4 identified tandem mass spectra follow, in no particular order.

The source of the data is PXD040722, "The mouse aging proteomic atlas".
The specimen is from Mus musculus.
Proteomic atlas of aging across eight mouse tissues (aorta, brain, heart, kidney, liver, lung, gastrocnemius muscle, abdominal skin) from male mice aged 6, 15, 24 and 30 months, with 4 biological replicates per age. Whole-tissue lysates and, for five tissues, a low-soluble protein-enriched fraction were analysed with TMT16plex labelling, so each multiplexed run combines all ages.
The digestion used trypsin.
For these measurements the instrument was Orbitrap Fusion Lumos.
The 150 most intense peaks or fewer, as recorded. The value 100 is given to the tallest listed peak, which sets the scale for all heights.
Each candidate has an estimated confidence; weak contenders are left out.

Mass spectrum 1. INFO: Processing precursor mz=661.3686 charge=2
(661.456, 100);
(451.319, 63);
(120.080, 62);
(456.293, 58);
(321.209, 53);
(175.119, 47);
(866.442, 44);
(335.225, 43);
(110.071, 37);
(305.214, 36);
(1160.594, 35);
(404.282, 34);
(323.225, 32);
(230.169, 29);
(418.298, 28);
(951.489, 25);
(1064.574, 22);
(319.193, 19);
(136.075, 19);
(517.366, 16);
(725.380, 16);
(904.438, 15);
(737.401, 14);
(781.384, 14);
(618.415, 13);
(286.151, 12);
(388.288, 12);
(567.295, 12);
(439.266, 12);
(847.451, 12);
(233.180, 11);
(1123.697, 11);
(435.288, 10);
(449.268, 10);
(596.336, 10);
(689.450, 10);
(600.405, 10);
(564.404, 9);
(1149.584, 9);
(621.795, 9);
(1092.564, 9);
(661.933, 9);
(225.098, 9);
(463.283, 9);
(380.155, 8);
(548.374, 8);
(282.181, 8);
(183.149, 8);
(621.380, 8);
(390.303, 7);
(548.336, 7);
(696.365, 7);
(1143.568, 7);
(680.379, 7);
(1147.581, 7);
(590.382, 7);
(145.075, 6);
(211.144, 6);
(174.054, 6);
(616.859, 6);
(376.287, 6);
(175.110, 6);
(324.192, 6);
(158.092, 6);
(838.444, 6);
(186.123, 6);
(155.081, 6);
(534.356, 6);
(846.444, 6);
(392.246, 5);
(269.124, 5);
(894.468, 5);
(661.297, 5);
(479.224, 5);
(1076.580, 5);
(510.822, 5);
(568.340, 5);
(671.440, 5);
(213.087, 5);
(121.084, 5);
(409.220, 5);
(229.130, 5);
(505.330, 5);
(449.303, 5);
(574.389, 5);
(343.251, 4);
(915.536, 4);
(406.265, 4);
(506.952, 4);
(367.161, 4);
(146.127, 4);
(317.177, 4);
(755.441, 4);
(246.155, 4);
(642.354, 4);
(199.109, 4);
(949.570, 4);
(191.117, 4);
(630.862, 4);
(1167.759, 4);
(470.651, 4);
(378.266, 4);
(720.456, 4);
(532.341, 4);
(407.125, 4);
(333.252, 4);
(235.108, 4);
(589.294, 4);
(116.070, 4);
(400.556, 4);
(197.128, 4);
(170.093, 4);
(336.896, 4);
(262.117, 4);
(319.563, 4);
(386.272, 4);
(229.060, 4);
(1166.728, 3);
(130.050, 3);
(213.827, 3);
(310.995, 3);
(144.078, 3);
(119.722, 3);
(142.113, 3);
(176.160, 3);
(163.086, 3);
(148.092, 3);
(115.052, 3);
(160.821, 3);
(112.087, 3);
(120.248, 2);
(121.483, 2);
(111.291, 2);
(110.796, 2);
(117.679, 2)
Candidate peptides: {"[+304.2071]-LC[+45.9877]LGEPLAR": 0.90}
Annotation: [(456.29, "y4+"), (175.12, "y1+"), (866.44, "b5+"), (305.21, "whole tag"), (418.30, "b1+"), (904.44, "y8+"), (737.40, "b4+"), (567.30, "b2+"), (439.27, "y4-NH3+"), (282.18, "int(PLA)"), (390.30, "a1+"), (680.38, "b3+"), (158.09, "y1-NH3+"), (838.44, "a5+"), (1076.58, "b7+"), (229.13, "y2-NH3+"), (755.44, "y7+"), (246.16, "y2+"), (642.35, "y6+"), (112.09, "R-NH3 immonium")]

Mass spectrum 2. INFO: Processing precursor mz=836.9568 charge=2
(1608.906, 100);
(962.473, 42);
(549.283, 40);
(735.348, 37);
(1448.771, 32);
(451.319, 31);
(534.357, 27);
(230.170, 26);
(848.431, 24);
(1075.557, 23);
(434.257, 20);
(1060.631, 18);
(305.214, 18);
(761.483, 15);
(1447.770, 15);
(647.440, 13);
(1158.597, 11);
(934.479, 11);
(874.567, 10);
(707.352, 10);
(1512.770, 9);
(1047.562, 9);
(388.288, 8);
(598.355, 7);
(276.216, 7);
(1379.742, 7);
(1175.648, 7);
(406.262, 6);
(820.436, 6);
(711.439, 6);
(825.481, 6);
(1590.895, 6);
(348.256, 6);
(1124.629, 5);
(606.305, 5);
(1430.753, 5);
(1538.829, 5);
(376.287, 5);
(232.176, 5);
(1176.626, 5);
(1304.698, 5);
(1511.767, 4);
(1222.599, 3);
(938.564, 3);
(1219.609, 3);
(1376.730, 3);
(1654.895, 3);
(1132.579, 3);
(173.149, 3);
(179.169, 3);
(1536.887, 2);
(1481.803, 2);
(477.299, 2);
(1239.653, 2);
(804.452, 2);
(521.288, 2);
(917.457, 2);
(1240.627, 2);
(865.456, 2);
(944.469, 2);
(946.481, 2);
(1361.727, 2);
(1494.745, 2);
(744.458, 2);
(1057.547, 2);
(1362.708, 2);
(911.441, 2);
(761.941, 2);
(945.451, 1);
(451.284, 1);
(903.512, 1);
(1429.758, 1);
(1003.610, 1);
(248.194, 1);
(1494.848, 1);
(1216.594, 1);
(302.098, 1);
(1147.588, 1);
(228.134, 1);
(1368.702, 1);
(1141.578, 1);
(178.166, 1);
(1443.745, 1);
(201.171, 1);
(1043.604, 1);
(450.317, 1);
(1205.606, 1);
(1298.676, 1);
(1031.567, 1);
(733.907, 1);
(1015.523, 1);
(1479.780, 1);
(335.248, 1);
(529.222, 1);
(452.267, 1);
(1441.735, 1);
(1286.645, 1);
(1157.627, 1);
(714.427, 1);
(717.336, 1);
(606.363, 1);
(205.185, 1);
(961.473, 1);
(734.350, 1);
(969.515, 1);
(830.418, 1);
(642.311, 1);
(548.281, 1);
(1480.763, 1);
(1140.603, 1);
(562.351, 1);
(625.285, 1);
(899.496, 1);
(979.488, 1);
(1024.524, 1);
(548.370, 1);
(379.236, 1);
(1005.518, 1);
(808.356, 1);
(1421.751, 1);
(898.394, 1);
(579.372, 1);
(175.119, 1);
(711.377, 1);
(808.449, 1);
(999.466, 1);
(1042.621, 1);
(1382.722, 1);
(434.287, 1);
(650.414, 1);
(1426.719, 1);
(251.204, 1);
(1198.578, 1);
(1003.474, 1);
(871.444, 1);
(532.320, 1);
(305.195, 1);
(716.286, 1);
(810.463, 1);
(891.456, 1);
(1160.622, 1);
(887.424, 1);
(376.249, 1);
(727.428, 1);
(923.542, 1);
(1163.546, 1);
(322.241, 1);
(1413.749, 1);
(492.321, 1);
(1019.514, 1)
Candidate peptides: {"(tmtpro)-EDGELNLM(ox)K(tmtpro)": 0.99}
Order taken from the database: none
Annotation: [(962.47, "b6+"), (549.28, "b2+"), (735.35, "b4+"), (451.32, "y1+"), (534.36, "y2-CH4SO+"), (848.43, "b5+"), (1075.56, "b7+"), (434.26, "b1+"), (1060.63, "y7-CH4SO+"), (305.21, "whole tag"), (761.48, "y4-CH4SO+"), (647.44, "y3-CH4SO+"), (1158.60, "b8-CH4SO+"), (934.48, "a6+"), (874.57, "y5-CH4SO+"), (707.35, "a4+"), (1047.56, "a7+"), (598.36, "y2+"), (406.26, "a1+"), (820.44, "a5+"), (711.44, "y3+"), (825.48, "y4+"), (1124.63, "y7+"), (606.31, "b3+"), (1222.60, "b8+"), (938.56, "y5+"), (1239.65, "y8+"), (521.29, "a2+"), (944.47, "b6-H2O+"), (1057.55, "b7-H2O+"), (945.45, "b6-NH3+"), (1003.61, "y6-CH4SO+"), (302.10, "int(DGE)"), (717.34, "b4-H2O+"), (830.42, "b5-H2O+"), (808.45, "y4-NH3+")]

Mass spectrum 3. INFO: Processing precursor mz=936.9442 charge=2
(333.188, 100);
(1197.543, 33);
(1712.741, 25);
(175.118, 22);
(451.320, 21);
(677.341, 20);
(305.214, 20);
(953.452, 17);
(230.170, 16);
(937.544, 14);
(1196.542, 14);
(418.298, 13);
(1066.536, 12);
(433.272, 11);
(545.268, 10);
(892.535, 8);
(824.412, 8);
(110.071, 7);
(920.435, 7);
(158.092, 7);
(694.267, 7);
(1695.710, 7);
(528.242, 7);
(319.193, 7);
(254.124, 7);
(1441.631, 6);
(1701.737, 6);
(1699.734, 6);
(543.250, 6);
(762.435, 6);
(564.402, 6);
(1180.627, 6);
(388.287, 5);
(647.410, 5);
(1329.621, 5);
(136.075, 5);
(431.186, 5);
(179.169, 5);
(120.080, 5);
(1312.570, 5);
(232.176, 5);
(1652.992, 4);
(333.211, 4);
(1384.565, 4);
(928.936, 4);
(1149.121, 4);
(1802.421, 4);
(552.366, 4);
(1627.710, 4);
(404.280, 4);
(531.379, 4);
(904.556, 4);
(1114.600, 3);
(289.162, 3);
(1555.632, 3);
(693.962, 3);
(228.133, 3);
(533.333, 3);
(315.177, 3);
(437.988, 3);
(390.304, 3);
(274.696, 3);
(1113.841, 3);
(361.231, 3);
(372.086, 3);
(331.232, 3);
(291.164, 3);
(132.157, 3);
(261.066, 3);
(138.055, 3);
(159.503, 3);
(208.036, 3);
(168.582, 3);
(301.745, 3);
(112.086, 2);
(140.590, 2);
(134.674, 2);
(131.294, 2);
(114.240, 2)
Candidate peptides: {"[+304.2071]-QEDFELLC[+45.9877]PDGTR": 0.90}
Annotation: [(333.19, "y3+"), (175.12, "y1+"), (677.34, "b3+"), (305.21, "whole tag"), (953.45, "b5+"), (1196.54, "y10+"), (1066.54, "b6+"), (433.27, "b1+"), (545.27, "y5+"), (824.41, "b4+"), (920.44, "y8+"), (158.09, "y1-NH3+"), (694.27, "y6+"), (528.24, "y5-NH3+"), (431.19, "y4-NH3+"), (120.08, "F immonium"), (315.18, "y3-H2O+"), (112.09, "R-NH3 immonium")]

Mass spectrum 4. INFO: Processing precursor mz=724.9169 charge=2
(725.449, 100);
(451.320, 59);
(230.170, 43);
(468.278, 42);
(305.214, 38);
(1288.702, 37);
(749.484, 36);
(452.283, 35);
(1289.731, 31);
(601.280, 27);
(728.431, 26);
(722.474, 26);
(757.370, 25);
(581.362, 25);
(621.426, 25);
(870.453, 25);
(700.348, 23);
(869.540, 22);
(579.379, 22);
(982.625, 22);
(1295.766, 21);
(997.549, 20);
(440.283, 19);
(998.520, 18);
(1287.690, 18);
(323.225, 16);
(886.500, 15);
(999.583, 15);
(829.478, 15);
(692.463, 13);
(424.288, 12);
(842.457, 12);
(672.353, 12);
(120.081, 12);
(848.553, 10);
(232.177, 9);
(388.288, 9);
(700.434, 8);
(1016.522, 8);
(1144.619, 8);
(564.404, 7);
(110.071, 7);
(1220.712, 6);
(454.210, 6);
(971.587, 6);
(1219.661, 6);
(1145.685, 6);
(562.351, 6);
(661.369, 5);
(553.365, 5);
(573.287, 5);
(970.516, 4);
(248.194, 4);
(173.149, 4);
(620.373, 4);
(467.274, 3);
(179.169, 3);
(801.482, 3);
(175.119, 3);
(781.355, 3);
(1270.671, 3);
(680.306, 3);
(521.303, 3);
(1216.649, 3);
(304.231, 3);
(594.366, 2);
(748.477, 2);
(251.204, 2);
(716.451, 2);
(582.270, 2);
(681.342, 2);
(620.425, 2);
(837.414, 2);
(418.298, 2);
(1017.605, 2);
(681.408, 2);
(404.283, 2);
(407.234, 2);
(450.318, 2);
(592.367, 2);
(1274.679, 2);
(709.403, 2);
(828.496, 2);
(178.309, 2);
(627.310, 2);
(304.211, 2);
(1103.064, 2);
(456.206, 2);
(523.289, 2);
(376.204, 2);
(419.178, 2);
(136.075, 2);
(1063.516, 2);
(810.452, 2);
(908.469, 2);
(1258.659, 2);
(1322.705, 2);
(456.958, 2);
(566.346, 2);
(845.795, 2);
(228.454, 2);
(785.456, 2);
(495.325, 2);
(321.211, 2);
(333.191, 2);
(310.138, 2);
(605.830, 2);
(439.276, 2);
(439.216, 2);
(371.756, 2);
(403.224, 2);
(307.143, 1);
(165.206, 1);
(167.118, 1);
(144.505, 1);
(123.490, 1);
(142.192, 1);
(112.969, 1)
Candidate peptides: {"[+304.2071]-FC[+45.9877]VGLQK[+304.2071]": 0.90}
Annotation: [(451.32, "y1+"), (305.21, "whole tag"), (749.48, "y4+"), (452.28, "b1+"), (601.28, "b2+"), (757.37, "b4+"), (870.45, "b5+"), (700.35, "b3+"), (579.38, "y2+"), (997.55, "y6+"), (998.52, "b6+"), (692.46, "y3+"), (424.29, "a1+"), (842.46, "a5+"), (672.35, "a3+"), (120.08, "F immonium"), (848.55, "y5+"), (562.35, "y2-NH3+"), (573.29, "a2+"), (970.52, "a6+"), (419.18, "int(C[+45.9877]VGL)")]